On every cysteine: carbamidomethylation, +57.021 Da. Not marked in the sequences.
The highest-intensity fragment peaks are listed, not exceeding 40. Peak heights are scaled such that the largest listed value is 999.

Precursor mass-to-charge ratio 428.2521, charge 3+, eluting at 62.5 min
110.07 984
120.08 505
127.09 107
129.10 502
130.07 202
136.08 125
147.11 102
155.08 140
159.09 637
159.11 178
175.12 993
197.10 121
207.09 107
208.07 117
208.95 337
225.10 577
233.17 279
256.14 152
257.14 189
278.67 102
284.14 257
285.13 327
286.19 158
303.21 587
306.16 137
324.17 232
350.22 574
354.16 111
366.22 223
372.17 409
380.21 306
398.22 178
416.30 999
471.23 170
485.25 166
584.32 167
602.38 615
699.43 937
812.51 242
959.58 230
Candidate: VSHFLPWIKR (very high, 99%)
Mods: none; Elemental formula: C63H95N17O12; Monoisotopic mass: 1281.7346 Da; Matched intensity: 83%; Bond coverage: 8 of 9; Source protein: Granzyme H (GZMH, P20718); Residues: 232-241; Organism: Homo sapiens; Precursor neutral mass: 1281.734 Da
Labelled peaks: imm(H) (110.07); imm(F) (120.08); imm(W) (159.09); a2 (159.11); y1 (175.12); int. SH-CO (197.10); int. SH-H2O (207.09); int. SH (225.10); int. PW-CO (256.14); int. HF-CO (257.14); int. PW (284.14); int. HF (285.13); y2-NH3 (286.19); y2 (303.21); b3-H2O (306.16); b3 (324.17); y5^2+ (350.22); int. SHF-H2O (354.16); y8^3+ (366.22); int. SHF (372.17); int. HFL (398.22); y3 (416.30); b4 (471.23); int. SHFL (485.25); b5 (584.32); y4 (602.38); y5 (699.43); y6 (812.51); y7 (959.58)

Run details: The specimen is from Homo sapiens. Conditions of this sample: material: peripheral blood mononuclear cells; treatment: untreated control; extract: nuclear proteins; method: Q Exactive LC-MS/MS. Digested with trypsin. MS2 fragmentation method: HCD.